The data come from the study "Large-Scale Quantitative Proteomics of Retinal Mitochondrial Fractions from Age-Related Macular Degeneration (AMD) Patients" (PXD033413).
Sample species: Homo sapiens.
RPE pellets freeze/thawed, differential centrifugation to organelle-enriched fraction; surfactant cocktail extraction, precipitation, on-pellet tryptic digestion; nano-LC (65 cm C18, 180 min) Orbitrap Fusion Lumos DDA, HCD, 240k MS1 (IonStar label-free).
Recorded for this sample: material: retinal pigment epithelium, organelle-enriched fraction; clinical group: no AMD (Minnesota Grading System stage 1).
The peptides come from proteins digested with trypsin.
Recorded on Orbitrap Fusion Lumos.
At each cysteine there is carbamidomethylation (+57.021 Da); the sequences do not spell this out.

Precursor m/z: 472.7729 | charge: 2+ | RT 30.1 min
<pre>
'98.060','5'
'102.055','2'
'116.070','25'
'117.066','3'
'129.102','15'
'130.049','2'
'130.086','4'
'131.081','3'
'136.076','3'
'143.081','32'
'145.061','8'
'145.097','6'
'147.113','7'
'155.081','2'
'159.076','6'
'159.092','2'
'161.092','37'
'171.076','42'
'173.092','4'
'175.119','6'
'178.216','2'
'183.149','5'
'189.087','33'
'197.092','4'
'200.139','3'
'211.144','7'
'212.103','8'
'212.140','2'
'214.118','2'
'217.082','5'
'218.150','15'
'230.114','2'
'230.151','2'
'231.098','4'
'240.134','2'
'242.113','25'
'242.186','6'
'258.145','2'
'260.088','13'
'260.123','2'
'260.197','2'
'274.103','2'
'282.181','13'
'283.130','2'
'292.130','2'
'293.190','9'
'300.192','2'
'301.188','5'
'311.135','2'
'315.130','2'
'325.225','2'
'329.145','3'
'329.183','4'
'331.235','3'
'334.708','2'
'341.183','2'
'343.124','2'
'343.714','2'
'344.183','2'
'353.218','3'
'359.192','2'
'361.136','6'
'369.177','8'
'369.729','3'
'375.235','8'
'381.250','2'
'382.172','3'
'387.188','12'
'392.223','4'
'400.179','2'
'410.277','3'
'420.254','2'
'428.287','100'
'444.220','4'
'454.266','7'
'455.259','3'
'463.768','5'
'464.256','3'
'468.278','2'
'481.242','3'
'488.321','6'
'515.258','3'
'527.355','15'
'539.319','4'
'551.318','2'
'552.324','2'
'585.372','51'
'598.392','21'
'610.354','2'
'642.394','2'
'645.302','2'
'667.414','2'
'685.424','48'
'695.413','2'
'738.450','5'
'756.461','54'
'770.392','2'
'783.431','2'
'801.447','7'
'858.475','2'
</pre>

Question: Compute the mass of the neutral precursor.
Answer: Neutral mass = 2 × (m/z − 1.00728) = 943.531 Da.

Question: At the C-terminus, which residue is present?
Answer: Lysine (K)

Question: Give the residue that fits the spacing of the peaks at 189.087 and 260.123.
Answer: The separation is 71.036, consistent with alanine (A) at residue mass 71.037.

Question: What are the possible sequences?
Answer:
1. STASAVPLAK: very strong, 99%

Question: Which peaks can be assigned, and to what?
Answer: y1-H2O = 129.102 | y1-NH3 = 130.086 | int. AS-CO = 131.081 | int. TA-CO = 145.097 | y1 = 147.113 | int. TA-H2O = 155.081 | int. AS = 159.076 | a2 = 161.092 | b2-H2O = 171.076 | int. TA = 173.092 | int. PL-CO = 183.149 | b2 = 189.087 | y2-H2O = 200.139 | int. PL = 211.144 | int. ASA-H2O = 212.103 | y2 = 218.150 | int. ASA = 230.114 | int. SAV-H2O = 240.134 | b3-H2O = 242.113 | int. SAV = 258.145 | b3 = 260.123 | int. PLA = 282.181 | b4-H2O = 329.145 | int. ASAV = 329.183 | y3 = 331.235 | y8-H2O(2+) = 369.729 | int. AVPL = 381.250 | b5-H2O = 400.179 | y4-H2O = 410.277 | y9-H2O(2+) = 420.254 | y4 = 428.287 | precursor-H2O(2+) = 463.768 | precursor-NH3(2+) = 464.256 | y5 = 527.355 | y6 = 598.392 | y7-H2O = 667.414 | y7 = 685.424 | y8-H2O = 738.450 | y8 = 756.461

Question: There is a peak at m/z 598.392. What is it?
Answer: The identity of the m/z 598.392 peak is y6: the last 6 residues (AVPLAK), charge 1+.

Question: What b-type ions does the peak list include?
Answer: b2 and b3.

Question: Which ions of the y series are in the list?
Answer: y1, y2, y3, y4, y5, y6, y7 and y8.